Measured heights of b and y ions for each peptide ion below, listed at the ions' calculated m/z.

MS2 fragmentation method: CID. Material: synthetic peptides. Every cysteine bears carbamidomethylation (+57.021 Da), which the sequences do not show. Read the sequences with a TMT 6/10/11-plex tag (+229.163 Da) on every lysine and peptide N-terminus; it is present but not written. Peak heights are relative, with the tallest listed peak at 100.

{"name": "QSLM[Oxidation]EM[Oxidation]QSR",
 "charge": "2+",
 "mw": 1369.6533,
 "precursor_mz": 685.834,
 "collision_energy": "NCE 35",
 "mass": [262.151, 358.229, 390.210, 445.261, 537.245, 558.345, 666.288, 705.380, 813.323, 834.423, 926.407, 981.458, 1013.439, 1109.517, 1196.549],
 "RelativeIntensity": [5, 69, 8, 23, 77, 44, 15, 23, 15, 100, 21, 21, 56, 18, 21],
 "ion": ["y2", "b1", "y3", "b2", "y4", "b3", "y5", "b4", "y6", "b5", "y7", "b6", "y8", "b7", "b8"]}

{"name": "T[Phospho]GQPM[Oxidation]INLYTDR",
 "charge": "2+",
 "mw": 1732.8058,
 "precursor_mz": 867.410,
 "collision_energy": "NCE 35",
 "mass": [290.146, 391.194, 411.184, 468.206, 554.257, 569.782, 596.264, 633.811, 667.341, 693.317, 781.384, 840.352, 894.468, 953.436, 1067.479, 1138.556, 1180.563, 1266.615, 1323.636, 1343.627, 1444.674, 1559.701],
 "RelativeIntensity": [1, 5, 26, 4, 12, 4, 82, 1, 12, 1, 13, 8, 10, 7, 5, 100, 8, 4, 49, 5, 2, 18],
 "ion": ["y2", "y3", "b1", "b2", "y4", "y9^2", "b3", "y10^2", "y5", "b4", "y6", "b5", "y7", "b6", "b7", "y9", "b8", "y10", "y11", "b9", "b10", "b11"]}

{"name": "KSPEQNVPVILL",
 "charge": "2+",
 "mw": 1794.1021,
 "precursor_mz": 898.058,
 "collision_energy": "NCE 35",
 "mass": [554.391, 571.832, 587.428, 621.366, 669.893, 674.460, 719.427, 767.503, 775.969, 832.511, 1028.614, 1142.657, 1241.725, 1437.847],
 "RelativeIntensity": [7, 28, 3, 82, 12, 2, 50, 4, 100, 43, 2, 5, 38, 1],
 "ion": ["y5", "b6^2", "b1", "b7^2", "b8^2", "b2", "b9^2", "y7", "b10^2", "b11^2", "b5", "b6", "b7", "b9"]}

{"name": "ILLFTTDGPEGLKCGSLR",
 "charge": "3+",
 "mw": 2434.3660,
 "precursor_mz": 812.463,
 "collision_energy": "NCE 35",
 "mass": [343.254, 456.338, 560.329, 569.422, 592.287, 673.377, 701.887, 716.491, 759.401, 817.539, 860.448, 918.586, 922.550, 933.983, 949.545, 990.525, 1033.613, 1047.067, 1090.635, 1119.651, 1131.134, 1248.693, 1316.730, 1402.767],
 "RelativeIntensity": [4, 5, 10, 7, 2, 3, 100, 6, 3, 2, 3, 1, 2, 4, 2, 6, 29, 11, 2, 1, 3, 2, 1, 2],
 "ion": ["b1", "b2", "y8^2", "b3", "y5", "y10^2", "y11^2", "b4", "y12^2", "b5", "y14^2", "b6", "b13^2", "y15^2", "y6", "y16^2", "b7", "y17^2", "b8", "y8", "b17^2", "y9", "b10", "y11"]}

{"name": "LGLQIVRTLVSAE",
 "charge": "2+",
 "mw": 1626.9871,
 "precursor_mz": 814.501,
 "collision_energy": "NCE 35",
 "mass": [343.254, 388.219, 400.276, 405.198, 505.340, 513.360, 518.282, 555.863, 558.325, 612.406, 614.867, 619.330, 641.418, 643.377, 661.940, 705.456, 740.974, 754.502, 775.431, 853.571, 874.499, 987.583, 1009.672, 1110.720, 1115.642, 1223.804, 1228.726, 1285.747, 1322.872],
 "RelativeIntensity": [13, 2, 10, 2, 15, 13, 4, 12, 2, 31, 4, 10, 23, 4, 31, 33, 100, 27, 23, 13, 12, 12, 6, 4, 12, 8, 6, 27, 6],
 "ion": ["b1", "y7^2", "b2", "y4", "b7^2", "b3", "y5", "b8^2", "y10^2", "b9^2", "y11^2", "y6", "b4", "y12^2", "b10^2", "b11^2", "b12^2", "b5", "y7", "b6", "y8", "y9", "b7", "b8", "y10", "b9", "y11", "y12", "b10"]}

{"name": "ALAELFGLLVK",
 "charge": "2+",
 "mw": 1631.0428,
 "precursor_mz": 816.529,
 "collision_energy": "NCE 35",
 "mass": [301.207, 376.276, 414.291, 475.344, 485.328, 574.368, 588.428, 609.887, 614.371, 666.429, 701.512, 727.455, 758.534, 874.524, 905.602, 931.545, 1018.686, 1044.629, 1147.729, 1157.713, 1218.766, 1256.782, 1331.850],
 "RelativeIntensity": [14, 100, 24, 76, 27, 1, 45, 1, 69, 4, 28, 65, 77, 66, 55, 37, 35, 53, 25, 85, 25, 69, 21],
 "ion": ["b1", "y1", "b2", "y2", "b3", "y8^2", "y3", "y9^2", "b4", "y10^2", "y4", "b5", "y5", "b6", "y6", "b7", "y7", "b8", "y8", "b9", "y9", "b10", "y10"]}

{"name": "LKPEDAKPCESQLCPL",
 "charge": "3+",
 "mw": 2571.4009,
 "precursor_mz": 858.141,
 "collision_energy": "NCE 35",
 "mass": [350.760, 389.185, 463.807, 521.321, 700.512, 735.468, 783.995, 928.531, 972.047, 1036.077, 1041.635, 1092.619, 1103.486, 1172.634, 1531.781],
 "RelativeIntensity": [2, 8, 2, 22, 4, 43, 6, 14, 8, 27, 8, 69, 8, 100, 4],
 "ion": ["b2^2", "y3", "b4^2", "b5^2", "b2", "b7^2", "b8^2", "b10^2", "b11^2", "b12^2", "b5", "b13^2", "y9", "b14^2", "y11"]}

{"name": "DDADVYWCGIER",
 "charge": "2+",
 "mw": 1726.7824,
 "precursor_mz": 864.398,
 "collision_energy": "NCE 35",
 "mass": [345.197, 417.246, 460.224, 474.267, 531.261, 634.298, 634.790, 646.288, 745.357, 820.377, 908.420, 983.440, 1082.509, 1094.499, 1197.536, 1254.530, 1268.573, 1311.551, 1383.600, 1424.635, 1553.678],
 "RelativeIntensity": [18, 2, 47, 6, 7, 5, 2, 100, 26, 19, 31, 23, 95, 12, 10, 6, 42, 6, 18, 5, 11],
 "ion": ["b1", "y3", "b2", "y4", "b3", "y5", "y10^2", "b4", "b5", "y6", "b6", "y7", "y8", "b7", "y9", "b8", "y10", "b9", "y11", "b10", "b11"]}

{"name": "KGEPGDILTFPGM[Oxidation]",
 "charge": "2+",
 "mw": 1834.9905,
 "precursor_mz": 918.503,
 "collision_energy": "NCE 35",
 "mass": [320.127, 467.196, 521.800, 568.244, 578.342, 587.428, 634.884, 644.450, 681.328, 685.408, 758.942, 773.492, 794.412, 807.469, 835.980, 870.545, 909.439, 927.566, 966.460, 1042.593, 1063.513, 1155.677, 1192.555, 1249.577, 1268.761, 1369.809, 1516.878, 1613.930],
 "RelativeIntensity": [37, 14, 30, 11, 30, 7, 35, 7, 6, 56, 100, 36, 24, 18, 70, 6, 17, 5, 2, 43, 12, 17, 2, 2, 40, 25, 69, 1],
 "ion": ["y3", "y4", "b6^2", "y5", "b7^2", "b1", "b8^2", "b2", "y6", "b9^2", "b10^2", "b3", "y7", "b11^2", "b12^2", "b4", "y8", "b5", "y9", "b6", "y10", "b7", "y11", "y12", "b8", "b9", "b10", "b11"]}